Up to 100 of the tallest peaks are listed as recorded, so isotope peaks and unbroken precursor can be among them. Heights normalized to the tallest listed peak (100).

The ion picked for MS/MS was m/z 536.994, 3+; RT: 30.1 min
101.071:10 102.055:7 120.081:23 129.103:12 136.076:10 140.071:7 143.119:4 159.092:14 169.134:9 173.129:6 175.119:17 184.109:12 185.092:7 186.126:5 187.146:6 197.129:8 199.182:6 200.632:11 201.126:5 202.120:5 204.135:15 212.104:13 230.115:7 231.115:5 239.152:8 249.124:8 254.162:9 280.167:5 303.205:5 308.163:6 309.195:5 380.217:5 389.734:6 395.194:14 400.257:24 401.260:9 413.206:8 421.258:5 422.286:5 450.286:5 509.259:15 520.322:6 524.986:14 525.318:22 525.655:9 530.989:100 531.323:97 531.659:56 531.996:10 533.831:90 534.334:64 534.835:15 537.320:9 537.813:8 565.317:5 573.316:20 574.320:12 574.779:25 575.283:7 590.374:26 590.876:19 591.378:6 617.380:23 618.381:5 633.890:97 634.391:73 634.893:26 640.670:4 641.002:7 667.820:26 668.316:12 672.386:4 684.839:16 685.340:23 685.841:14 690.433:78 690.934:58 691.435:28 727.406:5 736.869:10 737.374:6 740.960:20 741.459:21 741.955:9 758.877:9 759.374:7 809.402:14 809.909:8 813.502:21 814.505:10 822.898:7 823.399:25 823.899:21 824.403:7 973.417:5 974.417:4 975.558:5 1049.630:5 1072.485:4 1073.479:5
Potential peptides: none found
Measured neutral mass: 1607.960 Da

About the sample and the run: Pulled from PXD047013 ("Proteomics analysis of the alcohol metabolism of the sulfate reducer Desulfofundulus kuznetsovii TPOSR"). The analysed material came from Desulfofundulus sp. TPOSR. Recorded for this sample: strain: TPOSR (DSM 110707); genome: GCF_011393055.1; material: cells; treatment: lactate (20 mM) as electron donor; time: mid-exponential phase. The digestion used trypsin. MS instrument: Orbitrap Exploris 480 | fragmentation: HCD.